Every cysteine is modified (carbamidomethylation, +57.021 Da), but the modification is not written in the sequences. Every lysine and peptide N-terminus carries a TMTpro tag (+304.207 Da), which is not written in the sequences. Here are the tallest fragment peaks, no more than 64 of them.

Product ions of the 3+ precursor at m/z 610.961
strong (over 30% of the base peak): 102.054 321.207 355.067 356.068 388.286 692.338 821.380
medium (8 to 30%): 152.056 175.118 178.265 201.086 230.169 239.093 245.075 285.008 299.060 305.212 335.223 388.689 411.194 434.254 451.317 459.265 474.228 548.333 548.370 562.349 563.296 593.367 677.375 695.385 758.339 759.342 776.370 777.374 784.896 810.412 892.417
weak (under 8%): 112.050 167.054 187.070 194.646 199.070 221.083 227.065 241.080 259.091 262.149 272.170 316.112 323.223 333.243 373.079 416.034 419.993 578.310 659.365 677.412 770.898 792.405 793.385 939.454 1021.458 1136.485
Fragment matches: 695.385 y3 +KED; 810.412 y4 +D; 939.454 y5 +E; 434.254 b1 +E; 563.296 b2 +E; 692.338 b3 +E; 821.380 b4 +E; 892.417 b5 +A; 1021.458 b6 +E; 1136.485 b7 +D; 784.896 b8²⁺ +K; 245.075 y2-H2O; 677.375 y3-H2O; 792.405 y4-H2O; 793.385 y4-NH3; 316.112 int AED; 102.054 immonium E; 305.212 cleaved tag
Best match: EEEEAEDKED - almost certain
Modified residues: only the fixed ones
Formula: C63[13C]14H121N13[15N]4O33
Calculated mass: 1829.8664 Da
Intensity explained: 36%
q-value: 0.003
Peptide ends: one end was not made by the enzyme

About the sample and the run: Recorded for this sample: fraction: 1. Proteolytic enzyme: trypsin. Method used for fragmentation: HCD.